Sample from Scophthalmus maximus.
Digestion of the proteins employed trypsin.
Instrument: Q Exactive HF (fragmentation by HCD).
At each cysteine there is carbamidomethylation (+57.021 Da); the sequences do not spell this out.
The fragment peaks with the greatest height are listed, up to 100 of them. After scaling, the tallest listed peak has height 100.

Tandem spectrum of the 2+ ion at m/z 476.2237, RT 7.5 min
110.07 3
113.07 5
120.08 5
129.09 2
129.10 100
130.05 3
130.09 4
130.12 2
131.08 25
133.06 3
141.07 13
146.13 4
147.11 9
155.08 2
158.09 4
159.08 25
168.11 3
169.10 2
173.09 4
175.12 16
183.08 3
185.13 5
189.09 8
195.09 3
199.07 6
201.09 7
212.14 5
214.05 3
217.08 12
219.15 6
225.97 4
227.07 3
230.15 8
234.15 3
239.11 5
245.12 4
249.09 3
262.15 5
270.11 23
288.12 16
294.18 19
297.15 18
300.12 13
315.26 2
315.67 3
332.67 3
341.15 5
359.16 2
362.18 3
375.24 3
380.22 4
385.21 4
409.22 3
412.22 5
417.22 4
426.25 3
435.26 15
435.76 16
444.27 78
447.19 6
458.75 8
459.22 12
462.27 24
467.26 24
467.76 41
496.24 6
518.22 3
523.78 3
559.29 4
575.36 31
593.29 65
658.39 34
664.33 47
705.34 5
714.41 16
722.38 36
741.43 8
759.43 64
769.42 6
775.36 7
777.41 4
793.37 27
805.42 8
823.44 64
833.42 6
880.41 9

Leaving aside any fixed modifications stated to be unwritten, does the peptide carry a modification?
No, nothing to report.

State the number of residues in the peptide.
Residues: 9.

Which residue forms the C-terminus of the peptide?
Lysine, i.e. K.

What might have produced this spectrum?
ASEAPSDFK, probability 0.99

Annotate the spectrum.
147.11  y1
294.18  y2
496.24  y4
593.29  y5
297.15  y5^2
664.33  y6
332.67  y6^2
793.37  y7
880.41  y8
159.08  b2
288.12  b3
359.16  b4
129.10  y1-H2O
130.09  y1-NH3
775.36  y7-H2O
141.07  b2-H2O
270.11  b3-H2O
341.15  b4-H2O
131.08  a2
300.12  int. PSD
447.19  int. PSDF
120.08  Imm-F